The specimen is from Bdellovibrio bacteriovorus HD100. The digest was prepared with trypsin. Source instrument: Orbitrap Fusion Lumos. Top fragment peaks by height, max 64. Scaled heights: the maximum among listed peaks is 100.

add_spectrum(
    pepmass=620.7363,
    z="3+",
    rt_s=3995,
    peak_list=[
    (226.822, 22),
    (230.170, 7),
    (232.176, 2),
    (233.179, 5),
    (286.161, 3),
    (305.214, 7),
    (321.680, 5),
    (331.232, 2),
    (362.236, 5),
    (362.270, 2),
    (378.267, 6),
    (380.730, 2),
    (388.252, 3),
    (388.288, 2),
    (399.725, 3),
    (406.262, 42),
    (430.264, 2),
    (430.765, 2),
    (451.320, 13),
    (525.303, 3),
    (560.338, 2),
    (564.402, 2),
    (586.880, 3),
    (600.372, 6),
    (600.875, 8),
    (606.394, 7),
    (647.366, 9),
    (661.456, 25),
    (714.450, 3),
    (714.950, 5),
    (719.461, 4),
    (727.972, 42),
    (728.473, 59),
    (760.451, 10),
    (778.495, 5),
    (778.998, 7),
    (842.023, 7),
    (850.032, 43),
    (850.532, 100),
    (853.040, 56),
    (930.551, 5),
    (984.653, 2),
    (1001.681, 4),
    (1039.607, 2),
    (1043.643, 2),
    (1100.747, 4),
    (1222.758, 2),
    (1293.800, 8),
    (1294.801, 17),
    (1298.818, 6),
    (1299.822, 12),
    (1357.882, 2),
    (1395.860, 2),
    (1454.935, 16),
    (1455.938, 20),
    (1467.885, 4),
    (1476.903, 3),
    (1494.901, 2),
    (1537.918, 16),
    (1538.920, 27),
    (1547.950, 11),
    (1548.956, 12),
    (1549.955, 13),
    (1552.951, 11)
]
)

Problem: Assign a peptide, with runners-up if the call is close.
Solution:
* [TMTpro]-TPGSIVAIRPIK[TMTpro] - near certain

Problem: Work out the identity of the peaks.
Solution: cleaved tag 305.214; y3(2+) 331.232; a1 378.267; b1 406.262; y1 451.320; internal-PGSIVA 525.303; b3 560.338; y2 564.402; b9(2+) 600.372; b9(2+) M+1 600.875; b4 647.366; y3 661.456; y11-NH3(2+) 719.461; y11(2+) 727.972; y11(2+) M+1 728.473; b5 760.451; b7 930.551; y6-NH3 984.653; y6 1001.681; b8 1043.643; y7 1100.747; y10 1357.882; y11 1454.935; y11 M+1 1455.938

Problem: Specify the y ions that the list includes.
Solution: y1, y2, y3, y6, y7, y10 and y11.

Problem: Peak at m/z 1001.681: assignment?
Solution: The ion y6 gives the peak at m/z 1001.681; it corresponds to the last 6 residues (AIRPIK), charge 1+.

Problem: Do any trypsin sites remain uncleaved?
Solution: None present.